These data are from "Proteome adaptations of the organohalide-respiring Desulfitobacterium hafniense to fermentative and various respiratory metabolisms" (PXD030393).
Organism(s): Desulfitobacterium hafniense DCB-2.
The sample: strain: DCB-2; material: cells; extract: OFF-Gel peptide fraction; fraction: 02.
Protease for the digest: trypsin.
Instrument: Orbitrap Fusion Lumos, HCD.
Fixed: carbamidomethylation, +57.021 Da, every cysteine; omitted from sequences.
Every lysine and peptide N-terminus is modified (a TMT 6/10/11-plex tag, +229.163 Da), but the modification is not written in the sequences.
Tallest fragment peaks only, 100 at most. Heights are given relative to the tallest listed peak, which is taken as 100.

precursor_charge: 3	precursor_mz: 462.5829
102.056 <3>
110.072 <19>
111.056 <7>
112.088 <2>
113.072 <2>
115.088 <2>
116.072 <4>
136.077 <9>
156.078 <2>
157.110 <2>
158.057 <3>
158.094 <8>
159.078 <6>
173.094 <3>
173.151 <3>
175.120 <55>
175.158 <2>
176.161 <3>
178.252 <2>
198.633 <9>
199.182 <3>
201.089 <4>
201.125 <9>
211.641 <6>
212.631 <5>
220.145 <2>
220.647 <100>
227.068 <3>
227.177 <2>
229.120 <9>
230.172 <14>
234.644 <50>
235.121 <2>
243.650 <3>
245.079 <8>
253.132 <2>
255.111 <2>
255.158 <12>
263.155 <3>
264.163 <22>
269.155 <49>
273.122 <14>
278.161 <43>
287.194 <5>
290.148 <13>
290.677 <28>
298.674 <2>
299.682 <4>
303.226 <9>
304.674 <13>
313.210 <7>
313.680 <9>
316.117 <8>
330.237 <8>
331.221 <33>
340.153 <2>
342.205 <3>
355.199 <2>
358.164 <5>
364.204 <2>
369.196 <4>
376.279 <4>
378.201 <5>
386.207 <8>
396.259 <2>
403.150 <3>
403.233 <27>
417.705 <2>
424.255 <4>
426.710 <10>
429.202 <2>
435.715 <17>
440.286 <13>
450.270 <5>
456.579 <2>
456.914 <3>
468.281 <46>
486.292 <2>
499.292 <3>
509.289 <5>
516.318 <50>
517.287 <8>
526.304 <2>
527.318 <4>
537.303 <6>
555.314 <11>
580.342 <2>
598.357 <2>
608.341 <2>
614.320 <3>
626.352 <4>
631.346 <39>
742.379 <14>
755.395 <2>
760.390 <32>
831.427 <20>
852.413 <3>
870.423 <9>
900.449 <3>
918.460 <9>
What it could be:
#1 THSAEDLLDR [0.99]
Modified residues: only the fixed ones | Molecular formula: C55[13C]4H97N16[15N]O21 | Precursor mass error: +8.6 ppm | Matched intensity: 72% | Backbone bonds with an ion: 9 of 9 | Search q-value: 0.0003 | Protein: Chemotaxis protein CheA (Dhaf_4155, B8FTS1) | Location: 74-83 | Taxon: Desulfitobacterium hafniense | Observed mass: 1384.727 Da | Termini: one end was not made by the enzyme | Residues whose order the peaks leave open: none
Ion assignments:
175.12,y(1)
290.15,y(2)
403.23,y(3)
516.32,y(4)
631.35,y(5)
760.39,y(6)
831.43,y(7)
918.46,y(8)
331.22,b(1)
468.28,b(2)
234.64,b(2)++
555.31,b(3)
278.16,b(3)++
626.35,b(4)
313.68,b(4)++
755.40,b(5)
378.20,b(5)++
870.42,b(6)
435.72,b(6)++
157.11,y(1)-H2O
158.09,y(1)-NH3
273.12,y(2)-NH3
386.21,y(3)-NH3
499.29,y(4)-NH3
614.32,y(5)-NH3
742.38,y(6)-H2O
900.45,y(8)-H2O
450.27,b(2)-H2O
537.30,b(3)-H2O
269.16,b(3)-H2O++
608.34,b(4)-H2O
304.67,b(4)-H2O++
369.20,b(5)-H2O++
852.41,b(6)-H2O
426.71,b(6)-H2O++
303.23,a(1)
440.29,a(2)
527.32,a(3)
598.36,a(4)
456.58,prec-H2O+++
159.08,SA internal
173.09,AE-CO internal
199.18,LL-CO internal
201.09,AE internal
201.13,DL-CO internal
227.07,ED-H2O internal
227.18,LL internal
229.12,DL internal
245.08,ED internal
316.12,AED internal
340.15,EDL-H2O internal
342.21,DLL internal
358.16,EDL internal
403.15,SAED internal
429.20,AEDL internal
102.06,imm. E
110.07,imm. H
112.09,imm. R-NH3
230.17,whole tag
456.91,prec-H2O+++ isotope